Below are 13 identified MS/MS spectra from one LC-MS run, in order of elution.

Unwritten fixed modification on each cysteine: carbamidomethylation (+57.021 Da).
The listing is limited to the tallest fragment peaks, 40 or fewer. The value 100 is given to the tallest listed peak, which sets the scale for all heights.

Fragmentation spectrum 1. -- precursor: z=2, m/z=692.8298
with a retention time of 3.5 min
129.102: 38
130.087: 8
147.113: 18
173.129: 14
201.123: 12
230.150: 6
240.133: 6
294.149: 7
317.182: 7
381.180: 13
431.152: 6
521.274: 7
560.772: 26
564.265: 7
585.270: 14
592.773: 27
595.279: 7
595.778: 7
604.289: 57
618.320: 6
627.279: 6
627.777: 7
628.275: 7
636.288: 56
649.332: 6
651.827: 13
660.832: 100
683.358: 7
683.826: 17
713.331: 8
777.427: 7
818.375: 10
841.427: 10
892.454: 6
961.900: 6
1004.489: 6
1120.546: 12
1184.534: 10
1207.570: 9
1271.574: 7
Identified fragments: 660.832 (precursor-CH4SO 2+) | 604.289 (y12-CH4SO 2+) | 636.288 (y12 2+) | 129.102 (y1-H2O) | 592.773 (y11 2+) | 560.772 (y11-CH4SO 2+) | 147.113 (y1) | 683.826 (precursor-H2O 2+) | 173.129 (a2) | 585.270 (y5) | 381.180 (y3) | 1120.546 (y11-CH4SO) | 201.123 (b2) | 841.427 (y7) | 1184.534 (y11) | 1207.570 (y12-CH4SO) | 713.331 (y6) | 130.087 (y1-NH3) | 317.182 (y3-CH4SO) | 521.274 (y5-CH4SO) | 628.275 (y12-NH3 2+ isotope) | 627.777 (y12-NH3 2+) | 294.149 (y2) | 564.265 (y10 2+) | 1271.574 (y12) | 777.427 (y7-CH4SO) | 649.332 (y6-CH4SO) | 892.454 (y8-CH4SO) | 627.279 (y12-H2O 2+) | 1004.489 (b10) | 240.133 (b3-H2O) | 230.150 (a3)
Suggested sequence: ISGGNDKQGFSM(+15.99)K
P(correct): 99%
Formula: C57H93N17O21S
Share of listed intensity explained: 90%
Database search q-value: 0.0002
Stretches of unproven order: G4-D6, G9-F10

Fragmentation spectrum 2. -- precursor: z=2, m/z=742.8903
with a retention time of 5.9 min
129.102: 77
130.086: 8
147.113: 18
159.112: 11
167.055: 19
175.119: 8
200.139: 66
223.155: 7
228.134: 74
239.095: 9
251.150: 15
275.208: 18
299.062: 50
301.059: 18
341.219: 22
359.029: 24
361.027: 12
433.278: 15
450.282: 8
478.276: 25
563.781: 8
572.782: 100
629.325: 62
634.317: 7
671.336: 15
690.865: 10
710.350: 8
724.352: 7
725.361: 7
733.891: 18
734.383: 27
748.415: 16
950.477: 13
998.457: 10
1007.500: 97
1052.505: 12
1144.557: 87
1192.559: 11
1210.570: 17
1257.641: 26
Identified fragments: 572.782 (y11 2+) | 1007.500 (y10) | 1144.557 (y11) | 129.102 (y1-H2O) | 228.134 (b2) | 200.139 (a2) | 629.325 (y12 2+) | 1257.641 (y12) | 478.276 (b4) | 341.219 (b3) | 147.113 (y1) | 275.208 (y2) | 1210.570 (b12) | 748.415 (y7) | 433.278 (y4) | 251.150 (int IH) | 950.477 (y9) | 1052.505 (b10) | 1192.559 (b12-H2O) | 130.086 (y1-NH3) | 450.282 (a4) | 563.781 (y11-H2O 2+) | 223.155 (int IH-CO)
Suggested sequence: NIIHGSDSVESAKK
P(correct): 99%
Formula: C62H105N19O23
Share of listed intensity explained: 76%
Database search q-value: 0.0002
Stretches of unproven order: N1-I2, S6-D7, S8-E10, S11-A12

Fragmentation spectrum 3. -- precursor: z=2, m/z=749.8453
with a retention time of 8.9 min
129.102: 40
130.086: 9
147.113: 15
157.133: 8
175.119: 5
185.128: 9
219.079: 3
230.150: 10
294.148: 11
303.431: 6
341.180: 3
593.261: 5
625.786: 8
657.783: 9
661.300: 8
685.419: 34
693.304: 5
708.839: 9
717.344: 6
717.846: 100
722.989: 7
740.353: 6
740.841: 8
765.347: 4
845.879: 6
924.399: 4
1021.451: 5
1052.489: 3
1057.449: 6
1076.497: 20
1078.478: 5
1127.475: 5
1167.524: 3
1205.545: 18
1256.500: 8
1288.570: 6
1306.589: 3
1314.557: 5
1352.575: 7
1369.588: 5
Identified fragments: 717.846 (precursor-CH4SO 2+) | 129.102 (y1-H2O) | 1076.497 (b9) | 1205.545 (b10) | 147.113 (y1) | 294.148 (y2) | 230.150 (y2-CH4SO) | 185.128 (b2) | 130.086 (y1-NH3) | 657.783 (y10 2+) | 625.786 (y10-CH4SO 2+) | 157.133 (a2) | 661.300 (y11-CH4SO 2+) | 740.841 (precursor-H2O 2+) | 1352.575 (b11) | 1057.449 (y8) | 1288.570 (b11-CH4SO) | 593.261 (y9 2+) | 1314.557 (y10) | 693.304 (y11 2+)
Suggested sequence: LAEQAERYDEM(+15.99)K
P(correct): 98%
Formula: C62H99N17O24S
Share of listed intensity explained: 70%
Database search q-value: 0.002
Stretches of unproven order: A5-D9

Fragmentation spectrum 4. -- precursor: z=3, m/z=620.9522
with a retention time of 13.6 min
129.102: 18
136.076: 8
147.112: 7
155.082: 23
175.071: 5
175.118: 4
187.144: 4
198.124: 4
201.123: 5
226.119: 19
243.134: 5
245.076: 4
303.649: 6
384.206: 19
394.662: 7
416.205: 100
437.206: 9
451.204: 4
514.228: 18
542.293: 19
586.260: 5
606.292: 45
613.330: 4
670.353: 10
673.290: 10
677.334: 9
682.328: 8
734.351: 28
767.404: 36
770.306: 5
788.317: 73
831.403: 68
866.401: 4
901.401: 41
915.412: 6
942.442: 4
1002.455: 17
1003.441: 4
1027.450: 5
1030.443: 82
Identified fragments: 416.205 (y9 2+) | 1030.443 (b9) | 788.317 (b7) | 831.403 (y9) | 606.292 (y6) | 901.401 (b8) | 767.404 (y9-CH4SO) | 734.351 (y8) | 155.082 (int PG) | 542.293 (y6-CH4SO) | 384.206 (y9-CH4SO 2+) | 226.119 (int PGA) | 129.102 (y1-H2O) | 1002.455 (a9) | 670.353 (y8-CH4SO) | 673.290 (b6) | 677.334 (y7) | 147.112 (y1) | 394.662 (b7 2+) | 303.649 (y6 2+) | 201.123 (y2-NH3) | 243.134 (int LE) | 770.306 (b7-H2O) | 175.071 (a2) | 613.330 (y7-CH4SO) | 451.204 (b8 2+) | 942.442 (y10-H2O)
Suggested sequence: DSARDQDLEPGAPSM(+15.99)GAK
P(correct): 90%
Formula: C74H121N23O31S
Share of listed intensity explained: 89%
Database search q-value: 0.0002
Stretches of unproven order: D1-Q6, P13-A17

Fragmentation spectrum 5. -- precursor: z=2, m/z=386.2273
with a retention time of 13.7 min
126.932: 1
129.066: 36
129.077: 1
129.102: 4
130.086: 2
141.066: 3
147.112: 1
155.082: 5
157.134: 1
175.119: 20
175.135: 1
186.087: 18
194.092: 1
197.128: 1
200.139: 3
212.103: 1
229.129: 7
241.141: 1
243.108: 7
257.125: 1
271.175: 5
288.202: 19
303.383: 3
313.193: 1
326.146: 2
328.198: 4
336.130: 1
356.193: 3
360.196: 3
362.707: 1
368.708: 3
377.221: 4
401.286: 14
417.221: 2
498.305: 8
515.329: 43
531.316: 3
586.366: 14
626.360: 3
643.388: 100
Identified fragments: 643.388 (y6) | 515.329 (y4) | 129.066 (b2) | 175.119 (y1) | 288.202 (y2) | 186.087 (b3) | 401.286 (y3) | 586.366 (y5) | 498.305 (y4-NH3) | 229.129 (a4) | 243.108 (int GAN) | 271.175 (y2-NH3) | 377.221 (precursor-H2O 2+) | 626.360 (y6-NH3) | 356.193 (int GANI) | 257.125 (b4)
Suggested sequence: GAGANILR
P(correct): 95%
Formula: C32H58N12O10
Share of listed intensity explained: 86%
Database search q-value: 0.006
Stretches of unproven order: G1-A2

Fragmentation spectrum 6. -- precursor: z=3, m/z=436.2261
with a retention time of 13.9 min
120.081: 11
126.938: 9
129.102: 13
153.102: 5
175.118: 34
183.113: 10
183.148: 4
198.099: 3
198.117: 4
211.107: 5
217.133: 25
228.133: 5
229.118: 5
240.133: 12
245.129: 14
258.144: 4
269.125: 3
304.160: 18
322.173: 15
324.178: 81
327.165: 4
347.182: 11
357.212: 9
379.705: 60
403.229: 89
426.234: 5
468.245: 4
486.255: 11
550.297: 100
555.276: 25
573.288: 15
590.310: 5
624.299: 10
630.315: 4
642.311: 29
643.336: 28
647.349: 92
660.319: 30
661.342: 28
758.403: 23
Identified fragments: 550.297 (y4) | 647.349 (y5) | 403.229 (y3) | 324.178 (y5 2+) | 175.118 (y1) | 660.319 (b6) | 642.311 (b6-H2O) | 217.133 (int PF-CO) | 555.276 (b5-H2O) | 304.160 (y2) | 573.288 (b5) | 245.129 (int PF) | 240.133 (b2-H2O) | 120.081 (immonium F) | 486.255 (b4) | 357.212 (b3) | 229.118 (int EV) | 211.107 (int EV-H2O) | 258.144 (b2) | 468.245 (b4-H2O)
Suggested sequence: KEVESSPFVER
P(correct): 99%
Formula: C57H91N15O20
Share of listed intensity explained: 71%
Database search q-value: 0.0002
Stretches of unproven order: K1-E2

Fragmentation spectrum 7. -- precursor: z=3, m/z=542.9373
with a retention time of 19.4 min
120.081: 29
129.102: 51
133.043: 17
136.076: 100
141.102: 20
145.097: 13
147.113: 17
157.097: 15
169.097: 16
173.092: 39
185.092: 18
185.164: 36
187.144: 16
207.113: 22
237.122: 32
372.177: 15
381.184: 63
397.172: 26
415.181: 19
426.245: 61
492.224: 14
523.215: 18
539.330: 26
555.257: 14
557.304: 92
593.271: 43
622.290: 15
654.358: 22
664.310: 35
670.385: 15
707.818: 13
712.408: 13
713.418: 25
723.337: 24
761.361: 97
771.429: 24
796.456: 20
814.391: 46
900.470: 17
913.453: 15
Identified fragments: 136.076 (immonium Y) | 761.361 (y7) | 381.184 (y7 2+) | 129.102 (y1-H2O) | 593.271 (y5) | 664.310 (y6) | 147.113 (y1) | 133.043 (immonium C(cam)) | 372.177 (y7-H2O 2+) | 492.224 (y4)
Suggested sequence: M(+15.99)KLNISYPATGCQK
P(correct): 90%
Formula: C69H115N19O22S2
Share of listed intensity explained: 37%
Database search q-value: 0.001
Stretches of unproven order: M1-Y7, G11-Q13

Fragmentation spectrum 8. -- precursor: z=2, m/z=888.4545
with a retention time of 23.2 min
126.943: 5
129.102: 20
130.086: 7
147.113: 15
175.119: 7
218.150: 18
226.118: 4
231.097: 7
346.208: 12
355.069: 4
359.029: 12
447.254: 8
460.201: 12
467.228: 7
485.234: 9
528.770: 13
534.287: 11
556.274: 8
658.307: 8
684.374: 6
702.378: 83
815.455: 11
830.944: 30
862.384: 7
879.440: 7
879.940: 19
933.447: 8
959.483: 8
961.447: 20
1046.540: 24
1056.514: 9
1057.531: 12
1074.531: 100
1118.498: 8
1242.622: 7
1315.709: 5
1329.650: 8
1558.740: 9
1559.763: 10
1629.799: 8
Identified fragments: 1074.531 (b10) | 702.378 (y8) | 830.944 (y17 2+) | 1046.540 (a10) | 129.102 (y1-H2O) | 961.447 (b9) | 879.940 (precursor-NH3 2+) | 218.150 (y2) | 147.113 (y1) | 346.208 (y4) | 534.287 (y6) | 815.455 (y9) | 1056.514 (b10-H2O) | 485.234 (int PASTGA) | 933.447 (a9) | 447.254 (y5) | 1329.650 (b13) | 1629.799 (b17) | 1242.622 (b12) | 862.384 (b8) | 130.086 (y1-NH3)
Suggested sequence: DGRGAYQNVIPASTGAAK
P(correct): 99%
Formula: C75H122N24O26
Share of listed intensity explained: 75%
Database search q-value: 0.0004
Stretches of unproven order: G2-N8, P11-A12, G15-A16

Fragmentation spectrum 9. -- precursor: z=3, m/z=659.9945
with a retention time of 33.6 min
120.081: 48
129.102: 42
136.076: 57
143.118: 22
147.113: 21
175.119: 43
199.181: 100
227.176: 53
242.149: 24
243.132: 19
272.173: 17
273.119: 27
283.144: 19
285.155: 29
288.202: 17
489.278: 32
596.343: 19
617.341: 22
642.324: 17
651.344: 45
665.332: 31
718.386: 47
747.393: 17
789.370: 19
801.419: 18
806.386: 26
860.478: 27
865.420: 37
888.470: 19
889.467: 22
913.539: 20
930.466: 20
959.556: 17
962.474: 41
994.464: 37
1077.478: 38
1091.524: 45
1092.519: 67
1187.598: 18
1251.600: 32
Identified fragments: 718.386 (y6) | 175.119 (y1) | 865.420 (y7) | 994.464 (y8) | 489.278 (y4) | 1251.600 (y11) | 285.155 (int AGGV) | 273.119 (b3) | 617.341 (y5) | 930.466 (y8-CH4SO) | 1187.598 (y11-CH4SO) | 801.419 (y7-CH4SO) | 288.202 (y2)
Suggested sequence: ASNAGGVAVSGLEM(+15.99)TQNSLR
P(correct): 90%
Formula: C79H136N26O31S
Share of listed intensity explained: 30%
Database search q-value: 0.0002
Stretches of unproven order: A1-N3, A4-V9, S10-L12, N17-S18

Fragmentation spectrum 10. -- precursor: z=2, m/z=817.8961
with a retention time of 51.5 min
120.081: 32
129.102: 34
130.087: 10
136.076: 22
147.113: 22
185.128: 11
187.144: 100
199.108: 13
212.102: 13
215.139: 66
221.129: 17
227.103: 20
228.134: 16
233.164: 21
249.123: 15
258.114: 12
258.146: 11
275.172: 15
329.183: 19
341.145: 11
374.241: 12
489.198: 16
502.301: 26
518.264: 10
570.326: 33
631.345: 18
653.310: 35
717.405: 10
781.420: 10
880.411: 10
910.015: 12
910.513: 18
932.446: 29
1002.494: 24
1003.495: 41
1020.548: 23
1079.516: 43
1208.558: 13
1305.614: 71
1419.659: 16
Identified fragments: 187.144 (a2) | 1305.614 (y11) | 215.139 (b2) | 1079.516 (y9) | 653.310 (y11 2+) | 129.102 (y1-H2O) | 120.081 (immonium F) | 932.446 (y8) | 502.301 (y5) | 147.113 (y1) | 227.103 (int PE) | 329.183 (b3) | 631.345 (y6) | 489.198 (int PEFD) | 1419.659 (y12) | 228.134 (int LN) | 275.172 (y2) | 1208.558 (y10) | 199.108 (int PE-CO) | 212.102 (int NP) | 374.241 (y3) | 258.146 (y2-NH3) | 341.145 (int NPE) | 130.087 (y1-NH3)
Suggested sequence: TLNPEFDWEGAVQK via the M+1 peak
P(correct): 90%
Formula: C74H108N18O24
Share of listed intensity explained: 69%
Stretches of unproven order: T1-L2, D7-W8, G10-A11

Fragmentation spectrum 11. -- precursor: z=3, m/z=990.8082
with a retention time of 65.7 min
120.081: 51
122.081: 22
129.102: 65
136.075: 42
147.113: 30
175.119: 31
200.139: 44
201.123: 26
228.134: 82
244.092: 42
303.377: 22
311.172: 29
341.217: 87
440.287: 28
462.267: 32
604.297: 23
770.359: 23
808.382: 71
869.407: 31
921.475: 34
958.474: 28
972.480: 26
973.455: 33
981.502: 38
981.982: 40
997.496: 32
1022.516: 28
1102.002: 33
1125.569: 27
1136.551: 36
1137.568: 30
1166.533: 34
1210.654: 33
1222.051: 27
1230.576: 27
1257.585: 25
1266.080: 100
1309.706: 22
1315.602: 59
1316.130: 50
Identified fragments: 1266.080 (y22 2+) | 341.217 (b3) | 228.134 (b2) | 1315.602 (y23 2+) | 120.081 (immonium F) | 200.139 (a2) | 136.075 (immonium Y) | 1166.533 (y20 2+) | 1102.002 (y19 2+) | 973.455 (y17 2+) | 462.267 (y4) | 997.496 (y8) | 869.407 (y7) | 175.119 (y1) | 440.287 (b4) | 1230.576 (y21 2+) | 1222.051 (y21-NH3 2+) | 201.123 (int SI) | 1257.585 (y22-NH3 2+)
Suggested sequence: NLLVAQEEQNAESFTEAVKEYDSISR
P(correct): 90%
Formula: C127H200N34O48
Share of listed intensity explained: 53%
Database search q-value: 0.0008
Stretches of unproven order: N1-L2, E8-Q9, N10-V18, E20-D22, S23-S25

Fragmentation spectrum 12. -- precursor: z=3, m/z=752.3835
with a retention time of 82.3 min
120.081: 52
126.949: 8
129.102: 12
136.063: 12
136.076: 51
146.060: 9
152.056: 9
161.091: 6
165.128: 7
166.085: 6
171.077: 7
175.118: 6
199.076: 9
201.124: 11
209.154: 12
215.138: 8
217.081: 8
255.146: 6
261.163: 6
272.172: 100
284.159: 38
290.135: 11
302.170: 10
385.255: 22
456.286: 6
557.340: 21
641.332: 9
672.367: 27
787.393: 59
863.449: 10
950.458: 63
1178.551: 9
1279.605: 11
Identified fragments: 272.172 (y2) | 950.458 (y8) | 787.393 (y7) | 120.081 (immonium F) | 136.076 (immonium Y) | 284.159 (b3-H2O) | 672.367 (y6) | 385.255 (y3) | 557.340 (y5) | 1279.605 (y11) | 201.124 (int SL) | 302.170 (b3) | 863.449 (b8) | 215.138 (int TL) | 217.081 (int TD) | 171.077 (b2-H2O) | 255.146 (y2-NH3) | 456.286 (y4) | 161.091 (a2) | 175.118 (y1)
Suggested sequence: STLVDSLFLTDLYDDTAIPR
P(correct): 99%
Formula: C101H159N23O35
Share of listed intensity explained: 82%
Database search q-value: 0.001
Stretches of unproven order: S1-L3, V4-F8, T10-L12

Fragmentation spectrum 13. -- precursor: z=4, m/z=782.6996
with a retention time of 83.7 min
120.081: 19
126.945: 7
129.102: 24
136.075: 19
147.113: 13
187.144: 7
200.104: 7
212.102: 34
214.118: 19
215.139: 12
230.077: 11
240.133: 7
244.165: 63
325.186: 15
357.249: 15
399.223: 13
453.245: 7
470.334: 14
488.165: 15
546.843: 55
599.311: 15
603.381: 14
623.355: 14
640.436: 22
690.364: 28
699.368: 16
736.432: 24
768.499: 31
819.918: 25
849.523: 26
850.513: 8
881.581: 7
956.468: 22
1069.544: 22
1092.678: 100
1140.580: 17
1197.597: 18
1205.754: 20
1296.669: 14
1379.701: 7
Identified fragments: 1092.678 (y10) | 244.165 (y2) | 546.843 (y10 2+) | 212.102 (int PN) | 768.499 (y7) | 690.364 (b13-H2O 2+) | 129.102 (y1-H2O) | 1069.544 (b9) | 640.436 (y6) | 956.468 (b8) | 1205.754 (y11) | 214.118 (int GGV) | 1197.597 (b11) | 1140.580 (b10) | 699.368 (b13 2+) | 325.186 (int LPN) | 488.165 (b4) | 599.311 (b11 2+) | 357.249 (y3) | 603.381 (y11 2+) | 470.334 (y4) | 1296.669 (b12) | 147.113 (y1) | 215.139 (int TI) | 230.077 (b2) | 200.104 (int AQ) | 881.581 (y8) | 187.144 (int TI-CO) | 453.245 (int PNIQ) | 1379.701 (b13-H2O)
Suggested sequence: NDEELNKLLAGVTIAQGGVLPNIQAVLLPK
P(correct): 99%
Formula: C140H239N37O43
Share of listed intensity explained: 80%
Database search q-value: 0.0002
Stretches of unproven order: N1-D2, L5-L8, I14-V19, P21-N22, A25-V26

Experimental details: The sample is from Stylophora pistillata. The study asks how two pocilloporid corals, Stylophora pistillata and Pocillopora damicornis, adjust their proteomes to ocean acidification. Colonies were kept for about two months in seawater at control (~480 ppm), moderate (~940 ppm) or high (~2800 ppm) pCO2, and whole-body tissue was analysed by label-free quantitative proteomics with three or more replicates per species and treatment. Conditions of this sample: material: whole body tissue; treatment: seawater pCO2 ~940 ppm; time: 62 days; medium: seawater at 28 C; method: Q Exactive HF, label-free. Proteins were digested with trypsin. Precursor fragmentation: HCD.